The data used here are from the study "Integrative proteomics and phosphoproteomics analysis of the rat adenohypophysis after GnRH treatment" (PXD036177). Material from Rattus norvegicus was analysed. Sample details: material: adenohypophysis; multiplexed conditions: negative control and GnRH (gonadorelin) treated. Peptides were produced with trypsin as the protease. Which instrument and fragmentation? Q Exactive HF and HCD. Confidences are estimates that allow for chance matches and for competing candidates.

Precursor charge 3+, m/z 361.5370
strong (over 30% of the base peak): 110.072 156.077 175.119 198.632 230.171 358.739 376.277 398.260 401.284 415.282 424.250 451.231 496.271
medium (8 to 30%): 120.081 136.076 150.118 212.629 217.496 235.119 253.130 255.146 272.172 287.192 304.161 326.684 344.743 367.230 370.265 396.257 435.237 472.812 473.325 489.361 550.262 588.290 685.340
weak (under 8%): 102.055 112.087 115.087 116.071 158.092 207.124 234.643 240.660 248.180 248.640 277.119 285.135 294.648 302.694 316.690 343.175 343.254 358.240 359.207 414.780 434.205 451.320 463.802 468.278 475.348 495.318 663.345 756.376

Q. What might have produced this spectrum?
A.
- [TMT6plex]-PAPHFER: 0.99

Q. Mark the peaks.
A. immonium E at 102.055 | immonium H at 110.072 | immonium R-17 at 112.087 | immonium F at 120.081 | y1-17 at 158.092 | y1 at 175.119 | intact tag at 230.171 | y4(2+) at 294.648 | y2 at 304.161 | b4(2+) at 316.690 | y5(2+) at 343.175 | a2 at 370.265 | b2 at 398.260 | y3-17 at 434.205 | y3 at 451.231 | b3 at 495.318 | y4 at 588.290 | y5 at 685.340 | y6 at 756.376